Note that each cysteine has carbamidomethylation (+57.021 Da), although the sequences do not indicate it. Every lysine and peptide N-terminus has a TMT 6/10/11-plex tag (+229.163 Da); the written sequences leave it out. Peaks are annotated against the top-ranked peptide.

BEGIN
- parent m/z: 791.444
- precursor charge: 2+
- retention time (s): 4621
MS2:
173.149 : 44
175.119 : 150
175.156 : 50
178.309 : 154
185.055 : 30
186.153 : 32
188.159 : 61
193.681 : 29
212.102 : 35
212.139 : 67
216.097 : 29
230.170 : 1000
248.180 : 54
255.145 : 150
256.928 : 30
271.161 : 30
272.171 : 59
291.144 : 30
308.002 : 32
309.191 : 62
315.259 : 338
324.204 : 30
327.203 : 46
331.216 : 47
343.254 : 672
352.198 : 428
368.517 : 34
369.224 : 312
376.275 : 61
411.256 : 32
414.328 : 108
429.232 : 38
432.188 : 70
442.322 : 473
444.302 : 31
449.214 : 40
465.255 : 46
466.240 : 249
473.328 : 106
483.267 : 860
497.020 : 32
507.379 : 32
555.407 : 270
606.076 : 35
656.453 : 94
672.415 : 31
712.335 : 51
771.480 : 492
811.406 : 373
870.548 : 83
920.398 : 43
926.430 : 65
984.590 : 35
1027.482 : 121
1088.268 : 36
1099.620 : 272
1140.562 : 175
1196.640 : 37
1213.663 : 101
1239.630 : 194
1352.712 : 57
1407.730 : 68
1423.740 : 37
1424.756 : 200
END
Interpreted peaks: y1 (175.119); y2 (272.171); y3 (369.224); y4 (483.267); y6 (712.335); y7 (811.406); y8 (926.430); y9 (1027.482); y10 (1140.562); y11 (1239.630); b1 (343.254); b2 (442.322); b3 (555.407); b4 (656.453); b5 (771.480); b6 (870.548); b7 (984.590); b8 (1099.620); b9 (1213.663); y2-NH3 (255.145); y3-NH3 (352.198); y4-H2O (465.255); y4-NH3 (466.240); b9-NH3 (1196.640); a1 (315.259); a2 (414.328); NP internal (212.102); VLTD internal (429.232); cleaved tag (230.170)
Rank 1: LVLTDVNDNPPR
Estimated probability: 0.99
Explained intensity: 80% | Protein match: Cadherin-17 (Cdh17, Q9R100) | Termini: one end was not made by the enzyme | Order not fixed by the main ion series: none

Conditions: The sample under study is from Mus musculus. Recorded for this sample: material: jejunal tissue. Peptides were generated by digestion with trypsin. How were the spectra acquired? On Orbitrap Fusion Lumos, using HCD.